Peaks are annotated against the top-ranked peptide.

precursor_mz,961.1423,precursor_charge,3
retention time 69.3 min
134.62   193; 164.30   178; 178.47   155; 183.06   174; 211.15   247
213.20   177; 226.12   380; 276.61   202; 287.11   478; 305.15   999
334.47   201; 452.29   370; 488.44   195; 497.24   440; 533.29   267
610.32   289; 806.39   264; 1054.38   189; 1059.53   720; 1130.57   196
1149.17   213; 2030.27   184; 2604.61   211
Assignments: 226.12 -> internal PGA | 287.11 -> b2 | 452.29 -> internal PIIQ | 497.24 -> b4 | 533.29 -> y5 | 610.32 -> b5 | 806.39 -> y8 | 1059.53 -> y11 | 1130.57 -> y12
Best candidate: [Delta:H(2)C(2)]-MEPIIQPFPGAISPSC[Carbamidomethyl]APGVTGDSGLEK
How sure: about even, 40%
Alternatives: none close
Neutral mass: 2880.405 Da

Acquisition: Organisms in this study: Gasterosteus aculeatus and Schistocephalus solidus. Experimental condition: setting: wild-caught, freshwater lake. The protein sample was treated with trypsin for digestion. Spectrometer: Q Exactive HF-X.